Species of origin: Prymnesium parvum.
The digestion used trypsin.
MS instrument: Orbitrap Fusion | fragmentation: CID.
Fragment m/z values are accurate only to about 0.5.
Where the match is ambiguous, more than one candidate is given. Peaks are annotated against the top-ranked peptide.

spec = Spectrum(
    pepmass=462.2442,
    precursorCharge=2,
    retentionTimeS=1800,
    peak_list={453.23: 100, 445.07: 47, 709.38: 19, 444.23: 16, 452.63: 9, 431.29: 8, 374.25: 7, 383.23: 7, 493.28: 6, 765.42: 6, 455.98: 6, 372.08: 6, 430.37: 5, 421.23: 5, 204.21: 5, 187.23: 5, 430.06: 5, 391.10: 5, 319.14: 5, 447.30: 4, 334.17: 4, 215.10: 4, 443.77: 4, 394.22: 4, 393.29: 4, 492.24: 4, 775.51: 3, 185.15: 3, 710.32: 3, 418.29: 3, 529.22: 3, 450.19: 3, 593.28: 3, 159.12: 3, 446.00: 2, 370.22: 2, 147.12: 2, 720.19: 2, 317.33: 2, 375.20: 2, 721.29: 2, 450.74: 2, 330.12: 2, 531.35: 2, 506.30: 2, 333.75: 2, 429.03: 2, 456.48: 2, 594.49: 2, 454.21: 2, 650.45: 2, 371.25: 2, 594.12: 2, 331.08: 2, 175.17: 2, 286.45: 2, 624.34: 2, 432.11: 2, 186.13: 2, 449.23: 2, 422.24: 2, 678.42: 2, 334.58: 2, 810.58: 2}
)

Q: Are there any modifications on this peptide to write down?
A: Yes. Present: oxidation on M4.

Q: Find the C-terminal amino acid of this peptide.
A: Lysine (K)

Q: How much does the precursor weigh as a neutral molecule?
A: 922.474 Da. Working: subtract the proton mass 1.00728 from the m/z, then multiply by 2.

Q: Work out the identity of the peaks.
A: 147.12 y1 +K | 204.21 y2 +G | 317.33 y3 +I | 418.29 y4 +T | 531.35 y5 +I | 765.42 y7 +SM(ox) | 159.12 b2 +AS | 393.29 b4 +SM(ox) | 506.30 b5 +I | 187.23 y2-NH3 | 453.23 parent-H2O²⁺

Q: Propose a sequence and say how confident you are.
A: ASSM(ox)ITIGK (firm)